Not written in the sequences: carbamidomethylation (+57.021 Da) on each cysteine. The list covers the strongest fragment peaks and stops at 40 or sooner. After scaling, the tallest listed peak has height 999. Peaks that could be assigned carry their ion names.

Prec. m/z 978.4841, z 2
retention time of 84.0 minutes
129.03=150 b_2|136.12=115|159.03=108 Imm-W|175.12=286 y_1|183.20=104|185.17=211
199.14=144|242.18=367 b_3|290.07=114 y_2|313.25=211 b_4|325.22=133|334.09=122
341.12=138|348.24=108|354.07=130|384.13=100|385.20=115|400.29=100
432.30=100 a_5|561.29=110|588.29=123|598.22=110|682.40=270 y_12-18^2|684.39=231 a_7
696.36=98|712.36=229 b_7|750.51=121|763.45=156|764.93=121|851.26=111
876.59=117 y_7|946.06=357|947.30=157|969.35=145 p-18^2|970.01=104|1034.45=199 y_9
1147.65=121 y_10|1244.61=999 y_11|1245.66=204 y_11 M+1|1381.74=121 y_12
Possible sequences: {"GAIAFDHPLSAASWIEDR": "99%"}
Calculated monoisotopic mass: 1954.9537 Da
Protein match: acetolactate synthase (MSMEG_4460, A0R0P5)
Residues: 244-261

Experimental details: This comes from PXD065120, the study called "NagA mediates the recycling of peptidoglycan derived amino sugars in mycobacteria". The sample originates from Mycolicibacterium smegmatis. Enzyme used for proteolysis: trypsin. Acquisition was done on Orbitrap Fusion. Fragment m/z values are accurate only to about 0.5.